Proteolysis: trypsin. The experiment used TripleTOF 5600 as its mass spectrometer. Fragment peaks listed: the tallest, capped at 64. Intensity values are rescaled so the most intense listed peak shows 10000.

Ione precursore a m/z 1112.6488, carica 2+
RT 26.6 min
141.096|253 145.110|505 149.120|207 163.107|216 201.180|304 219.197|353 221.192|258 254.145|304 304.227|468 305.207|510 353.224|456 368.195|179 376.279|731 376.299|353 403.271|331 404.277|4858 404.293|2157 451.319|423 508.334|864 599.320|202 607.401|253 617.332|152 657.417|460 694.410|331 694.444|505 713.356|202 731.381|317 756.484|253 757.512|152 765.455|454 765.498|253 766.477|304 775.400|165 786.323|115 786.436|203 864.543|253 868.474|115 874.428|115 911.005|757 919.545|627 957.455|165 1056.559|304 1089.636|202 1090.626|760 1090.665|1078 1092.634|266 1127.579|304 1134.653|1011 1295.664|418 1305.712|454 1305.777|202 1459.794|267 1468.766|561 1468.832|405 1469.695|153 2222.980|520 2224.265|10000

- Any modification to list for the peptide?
  Yes. To report: an iTRAQ 8-plex tag on the N-terminus and an iTRAQ 8-plex tag on K16.

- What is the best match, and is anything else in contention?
  (itraq8)-VPGVVYTNPEVASVGK(itraq8) - 0.99

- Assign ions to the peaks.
  int PGV (254.15), cleaved tag (305.21), a1 (376.28), b1 (404.28), y1 (451.32), y2 (508.33), y3 (607.40), b4 (657.42), y4 (694.44), b5 (756.48), y5 (765.46), y6 (864.54), y15++ (911.01), b6 (919.55), y8 (1090.63), b8 (1134.65), y10 (1305.71), b11 (1459.79), y11 (1468.77), parent (2224.27)

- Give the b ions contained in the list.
  b1, b4, b5, b6, b8 and b11.

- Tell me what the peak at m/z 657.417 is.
  m/z 657.417 is assigned as b4, that is, the first 4 residues (VPGV), charge 1+.